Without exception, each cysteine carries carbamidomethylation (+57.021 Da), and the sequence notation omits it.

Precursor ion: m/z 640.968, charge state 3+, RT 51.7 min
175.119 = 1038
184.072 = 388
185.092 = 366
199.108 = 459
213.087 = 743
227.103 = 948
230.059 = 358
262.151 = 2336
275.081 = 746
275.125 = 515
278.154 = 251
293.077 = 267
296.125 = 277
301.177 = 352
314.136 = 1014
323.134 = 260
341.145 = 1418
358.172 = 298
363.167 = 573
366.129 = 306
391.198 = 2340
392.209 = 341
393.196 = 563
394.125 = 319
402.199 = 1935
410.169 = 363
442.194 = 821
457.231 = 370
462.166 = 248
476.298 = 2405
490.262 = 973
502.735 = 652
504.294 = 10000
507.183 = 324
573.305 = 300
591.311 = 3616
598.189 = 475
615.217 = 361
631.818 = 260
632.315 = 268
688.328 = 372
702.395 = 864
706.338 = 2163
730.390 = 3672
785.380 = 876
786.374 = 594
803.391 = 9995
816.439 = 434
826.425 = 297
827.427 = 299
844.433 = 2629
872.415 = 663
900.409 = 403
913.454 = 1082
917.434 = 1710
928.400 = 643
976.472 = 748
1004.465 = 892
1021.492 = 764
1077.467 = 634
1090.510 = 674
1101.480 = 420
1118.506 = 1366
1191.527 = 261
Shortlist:
1. RYALPENCNPDTVESR: 0.99
Modified residues: only the fixed ones
Explained intensity: 85%
Bond coverage: 12 of 15
Measured neutral mass: 1919.882 Da
Ions assigned: b4 at 504.294; y7 at 803.391; b6 at 730.390; y5 at 591.311; b7 at 844.433; a4 at 476.298; y3 at 391.198; y2 at 262.151; y6 at 706.338; y7^2 at 402.199; y8 at 917.434; internal PEN at 341.145; b9 at 1118.506; y1 at 175.119; internal PDT at 314.136; y4 at 490.262; internal PE at 227.103; b8 at 1004.465; y7-18 at 785.380; a6 at 702.395; a8 at 976.472; internal NC at 275.081; internal PD at 213.087; a9 at 1090.510; b8^2 at 502.735; y9 at 1077.467; y7-18^2 at 393.196; internal PE-28 at 199.108; a7 at 816.439; b9-17 at 1101.480; y8-17 at 900.409; y6-18 at 688.328; internal PD-28 at 185.092; internal PENCN at 615.217; b5^2 at 301.177; y5-18 at 573.305; b7-18 isotope at 827.427; b7-18 at 826.425; internal PDT-18 at 296.125; internal PEN-18 at 323.134

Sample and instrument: The sample was obtained from Bombyx mori. Conditions of this sample: material: whole animal; time: egg, freshly laid (white); stage: egg. Enzyme: trypsin. Acquisition details: instrument Orbitrap Exploris 480, fragmentation HCD.